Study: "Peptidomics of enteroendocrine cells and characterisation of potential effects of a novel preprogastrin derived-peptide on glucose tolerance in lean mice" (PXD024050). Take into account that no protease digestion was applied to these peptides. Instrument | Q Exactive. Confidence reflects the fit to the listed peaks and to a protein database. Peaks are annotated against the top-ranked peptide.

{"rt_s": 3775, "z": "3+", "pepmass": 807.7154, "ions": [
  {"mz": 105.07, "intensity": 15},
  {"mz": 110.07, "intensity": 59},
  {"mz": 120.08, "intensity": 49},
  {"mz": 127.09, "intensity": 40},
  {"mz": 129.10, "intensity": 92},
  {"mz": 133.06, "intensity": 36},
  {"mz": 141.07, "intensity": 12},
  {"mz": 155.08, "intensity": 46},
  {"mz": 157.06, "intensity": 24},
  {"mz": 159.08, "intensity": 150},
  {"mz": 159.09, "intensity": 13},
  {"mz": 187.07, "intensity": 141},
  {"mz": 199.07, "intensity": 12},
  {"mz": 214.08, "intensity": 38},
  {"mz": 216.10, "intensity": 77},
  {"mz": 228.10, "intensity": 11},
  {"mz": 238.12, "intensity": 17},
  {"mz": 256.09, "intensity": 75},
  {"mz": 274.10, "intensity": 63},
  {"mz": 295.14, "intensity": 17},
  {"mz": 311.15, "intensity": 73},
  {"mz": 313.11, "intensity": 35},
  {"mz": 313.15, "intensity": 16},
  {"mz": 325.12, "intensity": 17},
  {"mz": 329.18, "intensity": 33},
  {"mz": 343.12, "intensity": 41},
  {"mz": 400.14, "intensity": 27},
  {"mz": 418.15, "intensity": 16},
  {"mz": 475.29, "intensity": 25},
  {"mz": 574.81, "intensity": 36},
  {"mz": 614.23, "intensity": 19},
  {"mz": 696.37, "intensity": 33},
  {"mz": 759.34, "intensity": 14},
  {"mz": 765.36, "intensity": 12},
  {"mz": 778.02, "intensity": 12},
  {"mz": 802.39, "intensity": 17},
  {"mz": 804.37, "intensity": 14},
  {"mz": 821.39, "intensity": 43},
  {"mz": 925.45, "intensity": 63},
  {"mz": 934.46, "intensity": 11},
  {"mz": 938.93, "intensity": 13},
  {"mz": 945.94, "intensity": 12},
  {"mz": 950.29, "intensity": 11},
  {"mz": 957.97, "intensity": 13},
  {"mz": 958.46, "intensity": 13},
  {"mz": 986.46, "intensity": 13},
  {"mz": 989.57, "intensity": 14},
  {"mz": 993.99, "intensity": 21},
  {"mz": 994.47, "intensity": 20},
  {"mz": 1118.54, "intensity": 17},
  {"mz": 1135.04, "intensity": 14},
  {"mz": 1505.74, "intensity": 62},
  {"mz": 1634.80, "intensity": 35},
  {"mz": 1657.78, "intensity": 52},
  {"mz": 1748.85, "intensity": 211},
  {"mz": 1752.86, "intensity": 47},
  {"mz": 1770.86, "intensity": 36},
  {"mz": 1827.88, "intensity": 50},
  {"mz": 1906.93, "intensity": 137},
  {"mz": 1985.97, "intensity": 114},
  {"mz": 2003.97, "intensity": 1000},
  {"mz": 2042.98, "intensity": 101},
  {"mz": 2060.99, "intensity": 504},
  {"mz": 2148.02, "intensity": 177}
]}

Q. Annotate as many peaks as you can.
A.
Imm-F 120.08
GP-CO internal 127.09
GP internal 155.08
a2 159.08
b2 187.07
y3-H2O 216.10
b3-H2O 256.09
b3 274.10
GPGT internal 313.15
y4-H2O 329.18
b4-H2O 343.12
b5-H2O 400.14
b5 418.15
y5 475.29
y10++ 574.81
PGTNED internal 614.23
y16++ 925.45
y18-NH3++ 993.99
y13 1505.74
y14 1634.80
y15 1748.85
y17 1906.93
y18-H2O 1985.97
y18 2003.97
y19-H2O 2042.98
y19 2060.99
y20 2148.02

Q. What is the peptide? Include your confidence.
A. {"DASSGPGTNEDLEQRQFNKLGSA": 0.99}

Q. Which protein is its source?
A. Gastrin (Gast, P48757), residues 31 to 53.